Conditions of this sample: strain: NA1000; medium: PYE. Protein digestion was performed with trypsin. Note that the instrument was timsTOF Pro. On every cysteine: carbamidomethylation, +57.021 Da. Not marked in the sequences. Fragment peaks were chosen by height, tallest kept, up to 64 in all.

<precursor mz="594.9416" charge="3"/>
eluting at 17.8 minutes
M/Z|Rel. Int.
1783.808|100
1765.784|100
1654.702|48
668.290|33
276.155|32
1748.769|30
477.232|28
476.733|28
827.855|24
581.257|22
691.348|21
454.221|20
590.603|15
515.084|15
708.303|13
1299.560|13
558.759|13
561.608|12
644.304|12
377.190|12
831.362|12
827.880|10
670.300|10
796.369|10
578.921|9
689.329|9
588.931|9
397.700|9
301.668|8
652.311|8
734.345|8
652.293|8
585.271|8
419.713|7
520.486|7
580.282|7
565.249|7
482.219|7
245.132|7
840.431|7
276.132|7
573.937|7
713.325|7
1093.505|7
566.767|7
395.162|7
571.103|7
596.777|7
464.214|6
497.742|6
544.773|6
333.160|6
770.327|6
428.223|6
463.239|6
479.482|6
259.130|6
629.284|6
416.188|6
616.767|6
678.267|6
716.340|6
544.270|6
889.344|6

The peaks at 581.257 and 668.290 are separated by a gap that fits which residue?
Gap of 87.033 observed, consistent with residue mass 87.032 for serine (S).

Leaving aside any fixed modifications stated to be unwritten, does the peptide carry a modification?
Yes, the following: oxidation on M14.

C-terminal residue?
The residue is glutamate (E).

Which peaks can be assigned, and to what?
y2 at 276.155; y5 at 581.257; y6 at 668.290; y7 at 831.362; y7++ at 416.188; y12++ at 708.303; y15 at 1654.702; y15++ at 827.855; b7 at 691.348; b8++ at 419.713; b9++ at 476.733; b12++ at 652.311; y2-NH3 at 259.130; y14-H2O++ at 770.327; p-H2O+++ at 588.931; int(GM(+15.99)K) at 333.160; int(PAAH) at 377.190; b9++ isotope at 477.232

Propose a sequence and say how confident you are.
{"KPAAHADFNYSTGM(+15.99)KE": 0.99}

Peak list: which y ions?
y2, y5, y6, y7, y12 and y15.

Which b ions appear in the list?
b7, b8, b9 and b12.

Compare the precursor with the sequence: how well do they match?
The m/z calculates to 594.9420, so the error is -0.7 ppm.